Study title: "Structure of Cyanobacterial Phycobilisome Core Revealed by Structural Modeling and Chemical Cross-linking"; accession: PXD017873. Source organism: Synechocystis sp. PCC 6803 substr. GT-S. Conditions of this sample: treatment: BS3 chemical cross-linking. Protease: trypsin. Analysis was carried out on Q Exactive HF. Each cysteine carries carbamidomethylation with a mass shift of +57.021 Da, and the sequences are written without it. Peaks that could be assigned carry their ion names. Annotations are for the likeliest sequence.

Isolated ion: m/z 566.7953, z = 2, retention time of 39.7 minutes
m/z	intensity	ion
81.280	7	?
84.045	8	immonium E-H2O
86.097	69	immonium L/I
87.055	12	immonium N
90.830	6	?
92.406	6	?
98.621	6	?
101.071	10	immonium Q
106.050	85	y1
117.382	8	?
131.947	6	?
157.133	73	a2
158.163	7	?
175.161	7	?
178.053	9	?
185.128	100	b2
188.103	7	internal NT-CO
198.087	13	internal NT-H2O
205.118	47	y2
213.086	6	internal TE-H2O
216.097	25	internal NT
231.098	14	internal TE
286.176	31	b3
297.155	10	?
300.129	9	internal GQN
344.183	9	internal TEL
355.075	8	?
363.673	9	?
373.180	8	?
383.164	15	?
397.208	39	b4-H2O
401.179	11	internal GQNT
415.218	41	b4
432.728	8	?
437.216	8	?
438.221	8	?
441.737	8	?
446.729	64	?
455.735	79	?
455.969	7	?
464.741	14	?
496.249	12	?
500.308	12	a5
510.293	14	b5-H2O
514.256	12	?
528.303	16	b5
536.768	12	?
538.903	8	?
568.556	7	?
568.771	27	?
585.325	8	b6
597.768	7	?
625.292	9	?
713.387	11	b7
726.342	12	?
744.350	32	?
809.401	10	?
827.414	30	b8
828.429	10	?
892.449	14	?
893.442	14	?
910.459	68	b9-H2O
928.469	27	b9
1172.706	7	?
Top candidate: LATELGQNTVS
Confidence: 99%
Modified residues: none; Theoretical neutral mass: 1131.5772 Da; Matched intensity: 61%; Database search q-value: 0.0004; From protein: Phycobilisome 32.1 kDa linker polypeptide, phycocyanin-associated, rod 1 (cpcC1, P73203); Residues: 189-199; Protein's organism: Synechocystis sp.; Cleavage: one end was not made by the enzyme